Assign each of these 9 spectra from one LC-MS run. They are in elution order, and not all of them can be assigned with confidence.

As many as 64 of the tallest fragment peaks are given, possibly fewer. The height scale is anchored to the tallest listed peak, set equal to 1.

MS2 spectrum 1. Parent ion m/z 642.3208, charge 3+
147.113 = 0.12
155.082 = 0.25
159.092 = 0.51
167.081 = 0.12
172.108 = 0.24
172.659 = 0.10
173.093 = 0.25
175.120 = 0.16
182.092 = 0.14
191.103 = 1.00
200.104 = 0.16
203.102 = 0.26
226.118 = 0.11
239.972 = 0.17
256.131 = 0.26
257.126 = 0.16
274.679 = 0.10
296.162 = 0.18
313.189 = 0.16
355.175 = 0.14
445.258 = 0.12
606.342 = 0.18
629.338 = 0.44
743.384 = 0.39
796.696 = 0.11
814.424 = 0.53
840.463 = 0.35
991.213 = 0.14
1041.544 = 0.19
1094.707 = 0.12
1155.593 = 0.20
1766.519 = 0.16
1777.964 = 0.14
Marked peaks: none made
Best hit: not identified

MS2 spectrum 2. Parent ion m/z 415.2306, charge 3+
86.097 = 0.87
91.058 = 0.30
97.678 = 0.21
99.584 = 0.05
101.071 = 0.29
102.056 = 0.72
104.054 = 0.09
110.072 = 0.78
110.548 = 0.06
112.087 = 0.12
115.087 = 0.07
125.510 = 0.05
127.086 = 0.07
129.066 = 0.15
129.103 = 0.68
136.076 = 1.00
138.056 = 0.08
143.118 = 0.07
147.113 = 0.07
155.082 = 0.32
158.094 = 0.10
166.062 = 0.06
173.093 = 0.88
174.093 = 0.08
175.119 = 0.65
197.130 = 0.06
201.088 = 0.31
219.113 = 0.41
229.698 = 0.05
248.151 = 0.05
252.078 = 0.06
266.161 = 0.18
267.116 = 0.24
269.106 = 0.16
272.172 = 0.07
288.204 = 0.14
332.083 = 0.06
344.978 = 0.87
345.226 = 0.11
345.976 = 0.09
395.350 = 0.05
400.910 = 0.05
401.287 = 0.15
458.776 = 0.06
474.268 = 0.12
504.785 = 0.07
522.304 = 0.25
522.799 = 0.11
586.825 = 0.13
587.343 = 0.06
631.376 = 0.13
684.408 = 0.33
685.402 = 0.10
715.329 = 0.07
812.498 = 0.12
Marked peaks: immonium L/I (86.10), immonium Q (101.07), immonium E (102.06), immonium R-17 (112.09), y1-17 (158.09), a2 (173.09), y1 (175.12), b2 (201.09), y2 (288.20), y3 (401.29), y8(2+) (522.30), y9(2+) (586.83), y5 (631.38)
Best hit: AEQQRTELLR
Confidence: 95%
Probably mixed in: YMHKPIEAVR (3+, m/z 415.23): y3 (345.23), y4 (474.27), y6 (684.41), y7 (812.50)

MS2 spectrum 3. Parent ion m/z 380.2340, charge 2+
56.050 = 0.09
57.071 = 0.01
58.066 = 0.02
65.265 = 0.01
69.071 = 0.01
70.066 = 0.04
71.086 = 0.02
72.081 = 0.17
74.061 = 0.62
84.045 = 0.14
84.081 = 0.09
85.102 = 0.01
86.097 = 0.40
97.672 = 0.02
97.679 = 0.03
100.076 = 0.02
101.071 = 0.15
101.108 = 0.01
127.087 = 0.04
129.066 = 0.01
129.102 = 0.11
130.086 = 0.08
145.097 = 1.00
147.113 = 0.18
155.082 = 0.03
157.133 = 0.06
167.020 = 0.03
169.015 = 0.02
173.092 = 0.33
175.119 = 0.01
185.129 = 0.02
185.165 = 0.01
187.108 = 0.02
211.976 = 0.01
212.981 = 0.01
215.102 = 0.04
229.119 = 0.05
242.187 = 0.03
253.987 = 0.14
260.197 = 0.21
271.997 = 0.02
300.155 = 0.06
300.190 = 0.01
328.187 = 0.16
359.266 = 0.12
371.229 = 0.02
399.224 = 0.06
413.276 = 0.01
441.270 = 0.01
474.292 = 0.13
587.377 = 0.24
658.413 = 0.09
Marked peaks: immonium V (72.08), a1 (74.06), immonium K-17 (84.08), immonium L/I (86.10), immonium K (101.11), y1-18 (129.10), y1-17 (130.09), a2 (145.10), y1 (147.11), b2-18 (155.08), int AI-28 (157.13), b2 (173.09), int AI (185.13), int DV-28 (187.11), int DV (215.10), int ID (229.12), y2-18 (242.19), y2 (260.20), int AID (300.16), int IDV (328.19), y3 (359.27), p-18(2+) (371.23), int AIDV (399.22), int IDVL (441.27), y4 (474.29), y5 (587.38), y6 (658.41)
Best hit: TAIDVLK
Confidence: 98%

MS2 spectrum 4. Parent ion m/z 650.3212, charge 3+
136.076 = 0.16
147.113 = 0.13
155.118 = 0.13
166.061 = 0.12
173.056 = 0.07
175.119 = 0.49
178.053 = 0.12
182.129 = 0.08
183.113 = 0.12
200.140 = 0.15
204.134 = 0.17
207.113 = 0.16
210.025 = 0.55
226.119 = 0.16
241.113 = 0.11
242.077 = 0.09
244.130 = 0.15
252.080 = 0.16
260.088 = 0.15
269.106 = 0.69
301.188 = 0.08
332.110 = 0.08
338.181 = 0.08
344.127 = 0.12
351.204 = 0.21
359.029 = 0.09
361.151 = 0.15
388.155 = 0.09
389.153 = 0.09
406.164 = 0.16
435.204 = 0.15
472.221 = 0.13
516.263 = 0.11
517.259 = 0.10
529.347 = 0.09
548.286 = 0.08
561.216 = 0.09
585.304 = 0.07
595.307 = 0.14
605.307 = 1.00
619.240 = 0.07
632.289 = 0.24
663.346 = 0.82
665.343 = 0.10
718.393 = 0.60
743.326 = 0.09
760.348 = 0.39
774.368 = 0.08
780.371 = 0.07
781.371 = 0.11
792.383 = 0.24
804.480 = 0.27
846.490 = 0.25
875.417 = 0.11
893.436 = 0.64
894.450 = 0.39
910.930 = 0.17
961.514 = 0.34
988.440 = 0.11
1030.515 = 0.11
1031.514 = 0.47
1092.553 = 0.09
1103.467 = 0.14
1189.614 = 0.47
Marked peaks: none made
Best hit: no confident match
Some peaks fit a peptide that may have been co-isolated: MHHLDWQFGK (2+, m/z 649.81): y1 (147.11), y2 (204.13), b2 (269.11), y3 (351.20), b3 (406.16), y5 (665.34), y6 (780.37), y8 (1030.52)

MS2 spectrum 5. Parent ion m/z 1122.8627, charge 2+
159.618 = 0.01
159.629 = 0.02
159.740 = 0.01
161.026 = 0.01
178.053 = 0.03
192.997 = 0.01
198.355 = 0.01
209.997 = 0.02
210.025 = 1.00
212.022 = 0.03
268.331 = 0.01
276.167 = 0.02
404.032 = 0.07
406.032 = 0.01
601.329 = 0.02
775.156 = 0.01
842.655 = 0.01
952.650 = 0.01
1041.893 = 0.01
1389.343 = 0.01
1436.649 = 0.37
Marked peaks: none made
Best hit: no reliable match

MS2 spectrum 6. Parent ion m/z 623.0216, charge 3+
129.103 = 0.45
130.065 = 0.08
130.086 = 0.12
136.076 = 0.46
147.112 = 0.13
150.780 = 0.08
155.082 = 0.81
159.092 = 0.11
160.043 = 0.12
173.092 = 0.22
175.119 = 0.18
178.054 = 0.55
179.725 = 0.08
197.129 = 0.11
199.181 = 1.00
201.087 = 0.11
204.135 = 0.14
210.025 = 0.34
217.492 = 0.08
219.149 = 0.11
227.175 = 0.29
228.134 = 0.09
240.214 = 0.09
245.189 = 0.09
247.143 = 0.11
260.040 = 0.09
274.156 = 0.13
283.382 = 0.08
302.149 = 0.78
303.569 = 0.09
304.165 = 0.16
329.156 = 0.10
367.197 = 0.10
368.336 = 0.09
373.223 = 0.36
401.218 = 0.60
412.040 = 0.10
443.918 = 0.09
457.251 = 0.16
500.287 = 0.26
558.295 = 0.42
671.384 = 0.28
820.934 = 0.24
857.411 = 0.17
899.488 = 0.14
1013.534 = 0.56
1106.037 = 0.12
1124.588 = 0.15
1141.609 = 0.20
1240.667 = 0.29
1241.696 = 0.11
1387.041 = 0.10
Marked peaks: none made
Best hit: unknown

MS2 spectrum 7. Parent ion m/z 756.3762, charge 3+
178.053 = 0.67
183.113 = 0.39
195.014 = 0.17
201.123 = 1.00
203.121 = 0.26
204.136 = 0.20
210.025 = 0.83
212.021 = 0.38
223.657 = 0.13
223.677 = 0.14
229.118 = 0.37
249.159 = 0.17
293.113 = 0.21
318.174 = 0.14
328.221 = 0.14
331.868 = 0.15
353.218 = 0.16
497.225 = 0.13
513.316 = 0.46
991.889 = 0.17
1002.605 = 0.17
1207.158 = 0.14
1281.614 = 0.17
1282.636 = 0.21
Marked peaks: none made
Best hit: unassigned

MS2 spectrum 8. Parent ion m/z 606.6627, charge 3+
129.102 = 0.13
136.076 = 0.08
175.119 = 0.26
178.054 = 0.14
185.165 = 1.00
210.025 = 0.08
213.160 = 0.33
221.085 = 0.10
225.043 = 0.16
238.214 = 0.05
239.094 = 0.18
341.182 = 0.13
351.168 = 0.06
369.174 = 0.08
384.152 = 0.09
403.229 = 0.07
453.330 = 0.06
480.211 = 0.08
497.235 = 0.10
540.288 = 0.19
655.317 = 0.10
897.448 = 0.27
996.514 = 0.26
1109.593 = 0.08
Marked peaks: none made
Best hit: unassigned

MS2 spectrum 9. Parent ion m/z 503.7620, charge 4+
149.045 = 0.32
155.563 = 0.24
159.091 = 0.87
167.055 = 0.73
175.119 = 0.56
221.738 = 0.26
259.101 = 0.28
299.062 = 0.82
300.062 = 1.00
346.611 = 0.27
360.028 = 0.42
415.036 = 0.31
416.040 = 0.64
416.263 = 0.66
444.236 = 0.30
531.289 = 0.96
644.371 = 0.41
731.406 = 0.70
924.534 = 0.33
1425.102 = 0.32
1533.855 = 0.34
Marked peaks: none made
Best hit: unknown

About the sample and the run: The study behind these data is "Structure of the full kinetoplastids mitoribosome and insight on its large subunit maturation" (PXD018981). Species in the dataset: Leishmania tarentolae and Trypanosoma cruzi cruzi. Proteins were digested with trypsin. For these measurements the instrument was Q Exactive and fragmentation was done by HCD.